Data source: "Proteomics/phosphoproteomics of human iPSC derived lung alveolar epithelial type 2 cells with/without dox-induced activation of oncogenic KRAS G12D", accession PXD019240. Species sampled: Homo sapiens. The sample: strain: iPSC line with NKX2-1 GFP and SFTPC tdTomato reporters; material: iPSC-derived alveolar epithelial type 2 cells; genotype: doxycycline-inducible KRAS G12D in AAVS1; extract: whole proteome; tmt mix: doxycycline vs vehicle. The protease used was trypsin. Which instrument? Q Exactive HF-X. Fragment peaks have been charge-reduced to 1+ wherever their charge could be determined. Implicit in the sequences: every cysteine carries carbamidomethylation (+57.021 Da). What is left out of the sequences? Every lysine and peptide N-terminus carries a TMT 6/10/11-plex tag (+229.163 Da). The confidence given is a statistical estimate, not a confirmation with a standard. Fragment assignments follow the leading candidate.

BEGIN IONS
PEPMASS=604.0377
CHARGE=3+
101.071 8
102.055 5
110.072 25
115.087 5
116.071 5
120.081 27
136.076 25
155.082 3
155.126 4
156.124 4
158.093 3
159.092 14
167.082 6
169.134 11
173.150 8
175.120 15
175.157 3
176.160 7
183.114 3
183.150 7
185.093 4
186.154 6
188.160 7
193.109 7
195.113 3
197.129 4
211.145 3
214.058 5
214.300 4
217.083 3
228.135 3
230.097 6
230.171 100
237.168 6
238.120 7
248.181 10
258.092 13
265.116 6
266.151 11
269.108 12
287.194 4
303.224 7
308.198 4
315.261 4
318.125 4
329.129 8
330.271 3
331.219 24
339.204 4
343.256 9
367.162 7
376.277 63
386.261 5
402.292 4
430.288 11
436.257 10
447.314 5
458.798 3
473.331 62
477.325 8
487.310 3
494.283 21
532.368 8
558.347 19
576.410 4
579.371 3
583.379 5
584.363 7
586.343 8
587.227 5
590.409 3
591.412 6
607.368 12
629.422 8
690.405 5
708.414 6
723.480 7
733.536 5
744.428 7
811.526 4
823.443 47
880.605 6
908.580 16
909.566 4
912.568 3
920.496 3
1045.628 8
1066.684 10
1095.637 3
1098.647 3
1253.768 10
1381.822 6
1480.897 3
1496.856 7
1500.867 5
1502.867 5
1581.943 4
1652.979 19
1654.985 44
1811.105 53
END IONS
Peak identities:
376.277 y1 +K
733.536 y2 +K
880.605 y3 +F
1066.684 y4 +W
331.219 b1 +T
430.288 b2 +V
558.347 b3 +Q
744.428 b4 +W
303.224 a1
402.292 a2
101.071 imm(Q)
120.081 imm(F)
159.092 imm(W)
230.171 whole tag
What it could be:
1) TVQWWFKK | 99%
Molecular formula: C81[13C]12H139N16[15N]3O17
Monoisotopic mass: 1809.0910 Da
Precursor error: +0.2 ppm
Share of listed intensity explained: 29%
Bonds covered: 7 of 7
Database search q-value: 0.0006
Protein: Histone-lysine N-methyltransferase SETMAR (SETMAR, Q53H47)
Residues: 385-392
Taxon: Homo sapiens
Precursor neutral mass: 1809.091 Da
Stretches of unproven order: none